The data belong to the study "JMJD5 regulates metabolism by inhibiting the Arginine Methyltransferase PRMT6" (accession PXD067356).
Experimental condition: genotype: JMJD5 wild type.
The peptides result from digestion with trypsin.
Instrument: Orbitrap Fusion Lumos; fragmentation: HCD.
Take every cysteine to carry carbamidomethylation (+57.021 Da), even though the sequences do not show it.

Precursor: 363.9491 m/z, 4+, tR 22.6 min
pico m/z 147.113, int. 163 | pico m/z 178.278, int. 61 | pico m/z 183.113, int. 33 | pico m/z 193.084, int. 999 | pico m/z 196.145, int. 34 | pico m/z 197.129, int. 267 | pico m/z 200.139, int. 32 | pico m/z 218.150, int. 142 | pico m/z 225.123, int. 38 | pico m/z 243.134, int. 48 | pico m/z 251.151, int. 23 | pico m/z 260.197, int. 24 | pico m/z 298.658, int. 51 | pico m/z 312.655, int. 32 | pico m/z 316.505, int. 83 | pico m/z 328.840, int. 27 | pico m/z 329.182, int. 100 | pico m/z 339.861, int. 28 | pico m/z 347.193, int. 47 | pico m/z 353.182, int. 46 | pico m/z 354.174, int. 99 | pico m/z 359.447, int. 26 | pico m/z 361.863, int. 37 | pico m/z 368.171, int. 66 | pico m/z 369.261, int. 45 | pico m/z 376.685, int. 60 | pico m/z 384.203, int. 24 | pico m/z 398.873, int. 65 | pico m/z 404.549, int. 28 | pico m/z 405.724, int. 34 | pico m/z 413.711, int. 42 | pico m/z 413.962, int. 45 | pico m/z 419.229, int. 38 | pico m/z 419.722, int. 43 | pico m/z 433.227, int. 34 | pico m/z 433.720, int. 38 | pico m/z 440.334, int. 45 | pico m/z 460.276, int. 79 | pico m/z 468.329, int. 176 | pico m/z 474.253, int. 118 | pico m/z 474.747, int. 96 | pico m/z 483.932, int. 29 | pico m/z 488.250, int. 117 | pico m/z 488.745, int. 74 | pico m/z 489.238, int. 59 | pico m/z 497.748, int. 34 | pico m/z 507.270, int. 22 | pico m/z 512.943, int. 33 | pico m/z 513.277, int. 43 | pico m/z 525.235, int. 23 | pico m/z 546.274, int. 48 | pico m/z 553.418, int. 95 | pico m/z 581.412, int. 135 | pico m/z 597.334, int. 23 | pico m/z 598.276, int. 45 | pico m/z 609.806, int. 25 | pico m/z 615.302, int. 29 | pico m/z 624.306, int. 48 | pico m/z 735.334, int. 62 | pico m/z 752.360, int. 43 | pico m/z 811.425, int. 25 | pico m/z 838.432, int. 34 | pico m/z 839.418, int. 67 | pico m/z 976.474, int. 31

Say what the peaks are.
147.113 -> y1, 218.150 -> y2, 488.250 -> b8-H2O^2+, 329.182 -> y3-H2O, 460.276 -> y4, 488.745 -> b8-NH3^2+, 839.418 -> b7-NH3, 347.193 -> y3, 353.182 -> b3-NH3, 419.722 -> b7-H2O^2+, 225.123 -> b2-NH3, 361.863 -> y9^3+, 838.432 -> b7-H2O, 200.139 -> y2-H2O, 976.474 -> b8-NH3, 404.549 -> y10^3+, 328.840 -> y8^3+, 359.447 -> prec-H2O^4+, 609.806 -> b10-NH3^2+, 384.203 -> b6-H2O^2+, 597.334 -> y5, 525.235 -> RCAH internal

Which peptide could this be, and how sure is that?
QLQVRCAHIEAK (very strong)

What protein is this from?
Nucleosome assembly protein 1-like 4 (NAP1L4, Q99733, Homo sapiens), residues 72 to 83 (shared; other genes: 1).

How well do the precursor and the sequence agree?
The calculated m/z is 363.9490, so the error is +0.4 ppm.